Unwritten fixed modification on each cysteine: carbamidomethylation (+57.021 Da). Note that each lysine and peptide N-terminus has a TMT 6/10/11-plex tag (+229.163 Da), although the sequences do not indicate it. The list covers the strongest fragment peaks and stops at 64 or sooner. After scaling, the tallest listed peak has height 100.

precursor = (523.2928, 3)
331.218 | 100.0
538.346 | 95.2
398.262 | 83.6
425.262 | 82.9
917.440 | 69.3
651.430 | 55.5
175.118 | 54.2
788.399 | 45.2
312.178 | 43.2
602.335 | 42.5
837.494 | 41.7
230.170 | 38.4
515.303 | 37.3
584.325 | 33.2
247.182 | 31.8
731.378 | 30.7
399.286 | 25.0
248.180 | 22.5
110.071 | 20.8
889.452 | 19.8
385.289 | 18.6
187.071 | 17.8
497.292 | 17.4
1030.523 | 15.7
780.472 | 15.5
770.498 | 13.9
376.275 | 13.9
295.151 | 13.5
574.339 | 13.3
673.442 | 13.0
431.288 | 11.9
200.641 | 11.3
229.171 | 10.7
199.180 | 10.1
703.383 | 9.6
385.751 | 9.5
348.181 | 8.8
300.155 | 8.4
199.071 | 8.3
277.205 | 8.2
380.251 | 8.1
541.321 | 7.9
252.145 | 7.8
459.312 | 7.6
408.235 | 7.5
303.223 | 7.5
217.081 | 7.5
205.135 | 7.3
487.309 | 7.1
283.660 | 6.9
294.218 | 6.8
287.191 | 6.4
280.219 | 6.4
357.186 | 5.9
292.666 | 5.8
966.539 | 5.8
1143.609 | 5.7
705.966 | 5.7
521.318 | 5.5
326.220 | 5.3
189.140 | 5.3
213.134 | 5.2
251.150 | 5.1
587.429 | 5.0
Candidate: TPSSEGELLIHR (prob. 99%)
Modified residues: only the fixed ones | Chemical formula: C65[13C]4H115N18[15N]O22 | Share of listed intensity explained: 72% | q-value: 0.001 | From protein: Histone-lysine N-methyltransferase, H3 lysine-36 specific (Nsd1, O88491) | Residues: 1393-1404 | Order not shown by the fragments: P2-S3
Fragment assignments: 110.071 (Imm-H), 175.118 (y1), 187.071 (int. EG), 199.071 (int. SE-H2O), 213.134 (y3²⁺), 217.081 (int. SE), 230.170 (whole tag), 251.150 (int. IH), 295.151 (y2-NH3), 300.155 (int. GEL), 303.223 (a1), 312.178 (y2), 326.220 (y5²⁺), 331.218 (b1), 408.235 (y3-NH3), 425.262 (y3), 487.309 (a3), 497.292 (b3-H2O), 515.303 (b3), 521.318 (y4-NH3), 538.346 (y4), 574.339 (a4), 584.325 (b4-H2O), 602.335 (b4), 651.430 (y5), 703.383 (a5), 731.378 (b5), 780.472 (y6), 788.399 (b6), 837.494 (y7), 889.452 (a7), 917.440 (b7), 966.539 (y8), 1030.523 (b8), 1143.609 (b9)

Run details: Organisms in this study: Homo sapiens and Mus musculus. Sample conditions: method: TMT isobaric labelling, high pH reversed-phase fractionation, nanoLC-MS/MS DDA; fraction: fraction 7. For digestion, trypsin was used. Frag. method: HCD.